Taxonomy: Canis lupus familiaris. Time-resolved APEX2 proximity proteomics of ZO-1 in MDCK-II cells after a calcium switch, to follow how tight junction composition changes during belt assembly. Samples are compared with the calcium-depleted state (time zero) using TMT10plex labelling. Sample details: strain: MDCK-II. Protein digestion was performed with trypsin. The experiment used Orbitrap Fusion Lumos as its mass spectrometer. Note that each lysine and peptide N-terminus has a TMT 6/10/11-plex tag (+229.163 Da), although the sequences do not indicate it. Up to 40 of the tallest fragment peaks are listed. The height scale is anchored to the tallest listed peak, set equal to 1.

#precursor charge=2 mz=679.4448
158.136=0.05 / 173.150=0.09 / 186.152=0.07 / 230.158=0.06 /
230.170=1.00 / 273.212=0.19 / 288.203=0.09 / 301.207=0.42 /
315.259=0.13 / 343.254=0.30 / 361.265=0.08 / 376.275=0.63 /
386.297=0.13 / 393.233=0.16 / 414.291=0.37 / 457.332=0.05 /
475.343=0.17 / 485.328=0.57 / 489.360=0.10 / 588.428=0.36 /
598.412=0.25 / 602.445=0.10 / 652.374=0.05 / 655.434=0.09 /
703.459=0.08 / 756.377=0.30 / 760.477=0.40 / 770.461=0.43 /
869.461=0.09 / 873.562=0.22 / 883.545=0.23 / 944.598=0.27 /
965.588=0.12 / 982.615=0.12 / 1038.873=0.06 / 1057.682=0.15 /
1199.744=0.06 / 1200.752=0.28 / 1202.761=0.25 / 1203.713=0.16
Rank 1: AIAIGDLVK (prob. 0.99)
Precursor error: +0.3 ppm
Matched intensity: 70%
Cleavages seen: 8 of 8
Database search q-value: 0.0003
Precursor neutral mass: 1356.875 Da
Assignments:
- y1, 376.275
- y2, 475.343
- y3, 588.428
- y4, 703.459
- y5, 760.477
- y6, 873.562
- y7, 944.598
- y8, 1057.682
- b1, 301.207
- b2, 414.291
- b3, 485.328
- b4, 598.412
- b5, 655.434
- b6, 770.461
- b7, 883.545
- b8, 982.615
- a1, 273.212
- a2, 386.297
- a3, 457.332
- cleaved tag, 230.170